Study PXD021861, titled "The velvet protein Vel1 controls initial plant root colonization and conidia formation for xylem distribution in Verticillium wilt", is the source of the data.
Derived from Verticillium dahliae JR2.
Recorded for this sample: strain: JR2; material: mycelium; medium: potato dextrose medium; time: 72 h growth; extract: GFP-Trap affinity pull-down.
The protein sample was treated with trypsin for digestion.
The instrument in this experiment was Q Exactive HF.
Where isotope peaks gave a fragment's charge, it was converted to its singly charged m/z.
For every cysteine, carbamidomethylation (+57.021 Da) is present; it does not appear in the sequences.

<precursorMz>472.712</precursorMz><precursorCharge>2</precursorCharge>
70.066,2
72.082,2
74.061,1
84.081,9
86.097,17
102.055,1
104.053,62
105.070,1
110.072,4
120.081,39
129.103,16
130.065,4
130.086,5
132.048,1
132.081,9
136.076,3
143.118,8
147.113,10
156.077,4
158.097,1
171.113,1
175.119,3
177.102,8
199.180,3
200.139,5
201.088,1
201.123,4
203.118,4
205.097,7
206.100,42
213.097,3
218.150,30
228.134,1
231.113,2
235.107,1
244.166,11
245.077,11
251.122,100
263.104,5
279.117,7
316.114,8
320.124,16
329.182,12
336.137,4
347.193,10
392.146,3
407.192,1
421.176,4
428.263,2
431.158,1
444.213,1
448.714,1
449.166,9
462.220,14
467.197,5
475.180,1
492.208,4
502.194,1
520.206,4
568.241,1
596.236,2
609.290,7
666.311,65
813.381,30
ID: MFGFDEAK
Chance of being right: 99%
Modified residues: none; Molecular formula: C43H61N9O13S; Bonds covered: 7 of 7; Measured neutral mass: 943.409 Da; Residues whose order the peaks leave open: none
Peak labels: a2+ (251.12), y6+ (666.31), imm. M (104.05), imm. F (120.08), y2+ (218.15), y7+ (813.38), y1-H2O+ (129.10), internal GFD (320.12), y4+ (462.22), y3-H2O+ (329.18), internal DE (245.08), y3+ (347.19), y1+ (147.11), imm. K-NH3 (84.08), internal GFDE (449.17), internal FG-CO (177.10), internal DEA (316.11), internal FG (205.10), b2+ (279.12), y5+ (609.29), y1-NH3+ (130.09), internal FD (263.10), y2-H2O+ (200.14), internal FGFD (467.20), y2-NH3+ (201.12), b3+ (336.14), internal FDE (392.15), y7++ (407.19), internal FD-CO (235.11), internal EA (201.09), y4-H2O+ (444.21), imm. E (102.06)